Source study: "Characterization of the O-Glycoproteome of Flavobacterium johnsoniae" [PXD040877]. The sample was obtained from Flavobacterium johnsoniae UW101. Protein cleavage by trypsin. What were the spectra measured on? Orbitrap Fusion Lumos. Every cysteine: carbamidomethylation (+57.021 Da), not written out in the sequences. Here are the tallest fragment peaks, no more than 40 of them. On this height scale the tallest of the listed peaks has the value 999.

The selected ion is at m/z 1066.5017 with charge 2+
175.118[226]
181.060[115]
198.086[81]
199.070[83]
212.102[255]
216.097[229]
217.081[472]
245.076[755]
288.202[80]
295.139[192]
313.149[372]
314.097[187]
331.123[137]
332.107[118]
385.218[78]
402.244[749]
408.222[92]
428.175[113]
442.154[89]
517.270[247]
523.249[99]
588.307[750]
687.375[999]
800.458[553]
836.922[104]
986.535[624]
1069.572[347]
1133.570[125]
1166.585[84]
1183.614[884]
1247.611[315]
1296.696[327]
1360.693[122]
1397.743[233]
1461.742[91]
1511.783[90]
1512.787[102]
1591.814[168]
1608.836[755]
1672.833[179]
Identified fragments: y1 175.118, SQ-H2O internal 198.086, PN internal 212.102, SQ internal 216.097, a2 217.081, b2 245.076, y2 288.202, SQP-H2O internal 295.139, SQP internal 313.149, b3-H2O 314.097, b3 332.107, y3-NH3 385.218, y3 402.244, b4-H2O 442.154, y4 517.270, y5 588.307, y6 687.375, y7 800.458, y14^2 836.922, y8 986.535, y9-CH4SO 1069.572, y9 1133.570, y10-CH4SO 1183.614, y10 1247.611, y11-CH4SO 1296.696, y11 1360.693, y12-CH4SO 1397.743, y12 1461.742, y13-CH4SO 1511.783, y13-CH4SO isotope 1512.787, y14-CH4SO 1608.836, y14 1672.833
Proposed sequence: DESQPNTLNM(ox)WIVADNLR
Est. probability: 99%
Modified residues: oxidation on M10 | Formula: C90H142N26O32S | Calculated mass: 2131.0004 Da | Matched intensity: 92% | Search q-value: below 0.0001 | Observed mass: 2130.989 Da